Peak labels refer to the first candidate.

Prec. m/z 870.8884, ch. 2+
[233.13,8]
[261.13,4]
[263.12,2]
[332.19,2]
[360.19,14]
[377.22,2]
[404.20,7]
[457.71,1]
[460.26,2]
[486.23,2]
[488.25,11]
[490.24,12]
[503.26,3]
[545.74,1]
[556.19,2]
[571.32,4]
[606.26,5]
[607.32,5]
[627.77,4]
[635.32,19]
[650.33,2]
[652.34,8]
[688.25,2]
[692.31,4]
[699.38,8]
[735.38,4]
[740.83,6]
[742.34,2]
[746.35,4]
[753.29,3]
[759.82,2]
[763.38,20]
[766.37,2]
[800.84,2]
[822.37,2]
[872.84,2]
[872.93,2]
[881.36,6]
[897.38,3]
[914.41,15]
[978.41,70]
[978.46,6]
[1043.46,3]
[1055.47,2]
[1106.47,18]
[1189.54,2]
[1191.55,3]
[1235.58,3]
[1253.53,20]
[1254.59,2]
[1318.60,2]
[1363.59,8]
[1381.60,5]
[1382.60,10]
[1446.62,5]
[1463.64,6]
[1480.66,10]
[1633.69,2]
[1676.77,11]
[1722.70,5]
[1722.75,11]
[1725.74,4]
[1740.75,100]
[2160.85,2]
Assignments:
m/z 606.26: y5
m/z 753.29: y6 +M[Oxidation]
m/z 881.36: y7 +Q
m/z 978.41: y8 +P
m/z 1106.47: y9 +Q
m/z 1253.53: y10 +F
m/z 1381.60: y11 +Q
m/z 1480.66: y12 +V
m/z 740.83: y12(2+)
m/z 261.13: b2 +M[Oxidation]I
m/z 360.19: b3 +V
m/z 488.25: b4 +Q
m/z 635.32: b5 +F
m/z 763.38: b6 +Q
m/z 914.41: y8-64
m/z 1189.54: y10-64
m/z 1363.59: y11-18
m/z 1463.64: y12-17
m/z 699.38: b6-64
m/z 746.35: b6-17
m/z 233.13: a2
m/z 332.19: a3
m/z 460.26: a4
m/z 607.32: a5
m/z 735.38: a6
m/z 503.26: int. VQFQ
Proposed peptides:
- M[Oxidation]IVQFQPQM[Oxidation]DGC[Carbamidomethyl]VR (confidence 0.99)
Formula: C72H117N21O23S3; Explained intensity: 53%; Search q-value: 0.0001; Source protein: Sex hormone-binding globulin (shbg, A0A8C9ZC22); Observed mass: 1739.762 Da

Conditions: Proteins were digested with trypsin. The experiment used timsTOF Pro as its mass spectrometer.